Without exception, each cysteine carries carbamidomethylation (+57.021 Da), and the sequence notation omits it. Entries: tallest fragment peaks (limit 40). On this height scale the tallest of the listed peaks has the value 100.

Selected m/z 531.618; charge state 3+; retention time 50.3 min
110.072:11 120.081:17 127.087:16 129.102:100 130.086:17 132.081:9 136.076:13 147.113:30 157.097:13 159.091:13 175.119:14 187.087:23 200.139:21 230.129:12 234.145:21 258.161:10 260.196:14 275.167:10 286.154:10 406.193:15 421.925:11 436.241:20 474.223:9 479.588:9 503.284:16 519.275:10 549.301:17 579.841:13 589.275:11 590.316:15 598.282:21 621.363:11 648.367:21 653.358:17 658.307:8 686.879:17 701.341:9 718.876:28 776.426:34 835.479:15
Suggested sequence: GVMM(+15.99)AVDKVKEELK (confidence 85%); alternatively GVM(+15.99)MAVDKVKEELK (confidence 5%)
PTMs: oxidation on M4; Chemical formula: C68H121N17O22S2; Intensity explained: 37%; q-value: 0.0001; From protein: Heat shock protein 60 (100114031, A0A7M7G1E7); Protein positions: 140-153; Protein's organism: Nasonia vitripennis; Precursor neutral mass: 1591.832 Da; Order not fixed by the main ion series: G1-V2, A5-E12
Peak annotations under the best match: 129.102 is a2+, 130.086 is y1-NH3+, 147.113 is y1+, 157.097 is b2+, 260.196 is y2+, 479.588 is y12+++, 579.841 is y10++, 653.358 is y11++, 686.879 is y12-CH4SO++, 718.876 is y12++

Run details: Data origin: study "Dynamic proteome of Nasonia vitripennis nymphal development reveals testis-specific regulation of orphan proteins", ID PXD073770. Sampled organism(s): Nasonia vitripennis. The digestion used trypsin. The data come from Q Exactive HF.